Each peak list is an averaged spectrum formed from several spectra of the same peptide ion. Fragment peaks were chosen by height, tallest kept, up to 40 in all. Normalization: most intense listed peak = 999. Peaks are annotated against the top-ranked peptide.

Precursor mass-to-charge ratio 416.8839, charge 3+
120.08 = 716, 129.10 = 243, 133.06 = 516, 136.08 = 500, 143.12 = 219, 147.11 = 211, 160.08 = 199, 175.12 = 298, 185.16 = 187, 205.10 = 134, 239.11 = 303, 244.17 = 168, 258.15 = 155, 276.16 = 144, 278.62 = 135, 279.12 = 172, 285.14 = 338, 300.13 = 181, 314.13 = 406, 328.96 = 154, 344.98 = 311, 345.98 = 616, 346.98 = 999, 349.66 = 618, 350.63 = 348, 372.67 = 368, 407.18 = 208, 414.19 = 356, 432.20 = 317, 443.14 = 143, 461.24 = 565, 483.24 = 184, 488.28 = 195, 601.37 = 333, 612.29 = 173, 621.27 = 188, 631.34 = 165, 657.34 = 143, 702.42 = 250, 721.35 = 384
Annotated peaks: 147.11 y1 +K, 276.16 y2 +E, 461.24 y4 +GQ, 631.34 y6 +GI, 285.14 b2 +HF, 432.20 b3 +F, 129.10 y1-H2O, 258.15 y2-H2O, 414.19 b3-H2O, 120.08 imm. F
Assignment: HFFVSGIGQEK
Assignment confidence: 99%
Elemental formula: C58H85N15O16 | Monoisotopic mass: 1247.6299 Da | Share of listed intensity explained: 26%

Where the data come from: The material is from Escherichia coli. Fragmentation mode: HCD.